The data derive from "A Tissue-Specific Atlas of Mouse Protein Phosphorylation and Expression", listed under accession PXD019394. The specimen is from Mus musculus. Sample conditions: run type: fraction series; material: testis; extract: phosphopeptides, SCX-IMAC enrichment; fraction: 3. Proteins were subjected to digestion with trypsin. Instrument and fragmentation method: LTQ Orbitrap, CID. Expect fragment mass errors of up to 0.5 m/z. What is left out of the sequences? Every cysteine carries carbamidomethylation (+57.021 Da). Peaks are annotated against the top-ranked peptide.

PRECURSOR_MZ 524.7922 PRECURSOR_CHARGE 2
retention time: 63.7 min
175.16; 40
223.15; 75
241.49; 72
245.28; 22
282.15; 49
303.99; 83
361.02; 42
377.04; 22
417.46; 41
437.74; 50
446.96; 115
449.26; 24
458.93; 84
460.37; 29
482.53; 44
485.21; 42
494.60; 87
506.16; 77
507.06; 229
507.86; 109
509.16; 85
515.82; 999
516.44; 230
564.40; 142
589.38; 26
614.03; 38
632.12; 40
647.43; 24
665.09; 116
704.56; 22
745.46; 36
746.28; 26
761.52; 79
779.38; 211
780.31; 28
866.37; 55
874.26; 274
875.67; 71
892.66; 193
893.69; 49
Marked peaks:
* 175.16 = y1
* 303.99 = y2
* 446.96 = y7^2+
* 485.21 = b4
* 515.82 = prec-H2O^2+
* 564.40 = y4
* 632.12 = b5
* 647.43 = y5-H2O
* 665.09 = y5
* 745.46 = b6
* 779.38 = y6
* 780.31 = y6 13C
* 874.26 = b7
* 892.66 = y7
* 893.69 = y7 13C
Peptide matches:
1) [Carbamyl]-LLNTFLER - 0.90
PTMs: carbamylation on the N-terminus
Calculated mass: 1047.5713 Da
Mass error: -1.4 ppm
Share of listed intensity explained: 59%
Backbone bonds with an ion: 7 of 7
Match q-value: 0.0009
Source protein: Cytoplasmic dynein 1 heavy chain 1 (Dync1h1, Q9JHU4)
Location: 4262-4269
Organism: Mus musculus
Neutral mass: 1047.570 Da